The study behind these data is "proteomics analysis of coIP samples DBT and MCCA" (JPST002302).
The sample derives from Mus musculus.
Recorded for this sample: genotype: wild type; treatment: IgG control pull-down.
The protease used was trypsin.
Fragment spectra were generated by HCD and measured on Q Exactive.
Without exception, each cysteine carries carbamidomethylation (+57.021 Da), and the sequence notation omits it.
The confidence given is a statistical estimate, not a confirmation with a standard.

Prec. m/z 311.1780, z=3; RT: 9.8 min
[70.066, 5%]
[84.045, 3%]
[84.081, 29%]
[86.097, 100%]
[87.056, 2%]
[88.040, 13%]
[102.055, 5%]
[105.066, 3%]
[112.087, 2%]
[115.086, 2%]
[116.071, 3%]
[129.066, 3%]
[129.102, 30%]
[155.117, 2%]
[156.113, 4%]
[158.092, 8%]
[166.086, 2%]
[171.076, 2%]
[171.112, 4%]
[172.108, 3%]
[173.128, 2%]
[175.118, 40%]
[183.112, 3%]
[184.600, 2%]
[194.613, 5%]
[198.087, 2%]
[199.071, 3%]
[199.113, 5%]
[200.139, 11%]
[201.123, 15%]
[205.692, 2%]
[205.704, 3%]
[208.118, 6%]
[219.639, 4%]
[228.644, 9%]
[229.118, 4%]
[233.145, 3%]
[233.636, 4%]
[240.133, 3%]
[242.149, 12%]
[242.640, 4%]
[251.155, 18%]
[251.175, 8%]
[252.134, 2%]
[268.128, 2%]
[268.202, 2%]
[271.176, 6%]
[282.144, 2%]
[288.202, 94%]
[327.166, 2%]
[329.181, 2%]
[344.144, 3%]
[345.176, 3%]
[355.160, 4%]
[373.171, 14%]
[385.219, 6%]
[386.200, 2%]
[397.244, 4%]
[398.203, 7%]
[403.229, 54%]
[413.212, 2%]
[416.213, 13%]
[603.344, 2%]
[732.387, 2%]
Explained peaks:
175.118  y1 +R
288.202  y2 +L
403.229  y3 +D
603.344  y5 +SL
732.387  y6 +E
200.139  b2 +AK
329.181  b3 +E
416.213  b4 +S
158.092  y1-NH3
271.176  y2-NH3
385.219  y3-H2O
386.200  y3-NH3
183.112  b2-NH3
398.203  b4-H2O
173.128  internal SL-CO
201.123  internal SL
229.118  internal LD
327.166  internal KES-H2O
345.176  internal KES
84.045  imm E-H2O
84.081  imm K-NH3
86.097  imm L/I
88.040  imm D
102.055  imm E
112.087  imm R-NH3
Sequence: AKESLDLR, very strong
PTMs: none
Matched intensity: 69%
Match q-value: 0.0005
Organism: Mus musculus
Observed mass: 930.512 Da
Order taken from the database: A1-K2